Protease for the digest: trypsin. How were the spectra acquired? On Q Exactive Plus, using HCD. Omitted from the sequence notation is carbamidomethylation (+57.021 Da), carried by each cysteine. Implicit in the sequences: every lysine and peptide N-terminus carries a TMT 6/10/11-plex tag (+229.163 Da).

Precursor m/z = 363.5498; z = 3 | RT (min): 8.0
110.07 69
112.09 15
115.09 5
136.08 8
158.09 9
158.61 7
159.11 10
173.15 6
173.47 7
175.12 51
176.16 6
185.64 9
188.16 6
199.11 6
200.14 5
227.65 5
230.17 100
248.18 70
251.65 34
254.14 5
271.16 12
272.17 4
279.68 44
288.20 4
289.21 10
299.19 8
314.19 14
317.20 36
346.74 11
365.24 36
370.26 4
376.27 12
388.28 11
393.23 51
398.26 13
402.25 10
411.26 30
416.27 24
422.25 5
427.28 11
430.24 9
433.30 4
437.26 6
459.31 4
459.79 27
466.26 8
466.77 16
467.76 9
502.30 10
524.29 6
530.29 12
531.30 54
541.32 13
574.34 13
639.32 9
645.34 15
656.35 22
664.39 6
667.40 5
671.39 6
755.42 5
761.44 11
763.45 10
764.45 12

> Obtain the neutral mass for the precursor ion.
Subtract 1.00728 from the m/z and multiply the result by 3: 1087.628 Da.

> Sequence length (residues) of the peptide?
Length: 7 residues.

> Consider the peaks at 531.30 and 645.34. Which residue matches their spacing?
They sit 114.04 apart, and that matches asparagine (N) (residue mass 114.04).

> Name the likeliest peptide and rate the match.
1) SVDNLRR	high, 99%

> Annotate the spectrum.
[(112.09, "R-NH3 immonium"), (158.09, "y_1-NH3"), (175.12, "y_1"), (230.17, "cleaved tag"), (271.16, "y_4-NH3++"), (279.68, "y_4++"), (289.21, "a_1"), (314.19, "y_2-NH3"), (317.20, "b_1"), (388.28, "a_2"), (398.26, "b_2-H2O"), (416.27, "b_2"), (427.28, "y_3-NH3"), (531.30, "b_3"), (541.32, "y_4-NH3"), (645.34, "b_4"), (656.35, "y_5-NH3"), (755.42, "y_6-NH3")]

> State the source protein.
Uncharacterized protein (CTHT_0013540, G0S1G7, Chaetomium thermophilum), residues 612 to 618.

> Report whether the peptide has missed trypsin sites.
Missed sites: 1, after R6.

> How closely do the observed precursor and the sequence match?
The calculated value is m/z 363.5506, and the resulting error is -2.3 ppm.

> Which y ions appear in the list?
y1 and y4.